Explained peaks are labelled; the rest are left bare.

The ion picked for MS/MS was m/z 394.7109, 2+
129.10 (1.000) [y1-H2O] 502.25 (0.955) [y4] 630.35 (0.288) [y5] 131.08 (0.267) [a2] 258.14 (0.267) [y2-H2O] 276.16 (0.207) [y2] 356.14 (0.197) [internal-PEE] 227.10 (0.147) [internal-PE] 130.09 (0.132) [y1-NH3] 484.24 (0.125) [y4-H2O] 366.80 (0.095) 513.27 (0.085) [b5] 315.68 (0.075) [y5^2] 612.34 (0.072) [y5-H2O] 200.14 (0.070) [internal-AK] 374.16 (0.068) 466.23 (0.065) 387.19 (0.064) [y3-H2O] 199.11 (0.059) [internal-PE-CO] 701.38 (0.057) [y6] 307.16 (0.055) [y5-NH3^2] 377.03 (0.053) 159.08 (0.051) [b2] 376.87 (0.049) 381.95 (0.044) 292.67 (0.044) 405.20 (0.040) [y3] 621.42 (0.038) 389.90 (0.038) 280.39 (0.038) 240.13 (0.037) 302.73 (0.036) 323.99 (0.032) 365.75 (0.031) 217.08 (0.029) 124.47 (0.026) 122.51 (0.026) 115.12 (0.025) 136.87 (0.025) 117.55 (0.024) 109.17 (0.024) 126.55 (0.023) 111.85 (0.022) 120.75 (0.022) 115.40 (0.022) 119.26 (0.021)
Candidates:
1. SAKPEEK (99%)
Mods: none; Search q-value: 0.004; Termini: one end was not made by the enzyme; Order taken from the database: E6-K7

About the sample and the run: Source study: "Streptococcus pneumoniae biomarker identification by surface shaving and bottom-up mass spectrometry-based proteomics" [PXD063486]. The sample was prepared from Streptococcus pneumoniae. Conditions of this sample: strain: CCUG 17113; material: intact cells (surface-shaved peptides); medium: Columbia agar with 5% horse blood; time: 18 h (stationary phase); extract: trypsin surface shaving; method: Orbitrap Fusion Lumos, DDA. Enzymatic digestion was performed using trypsin.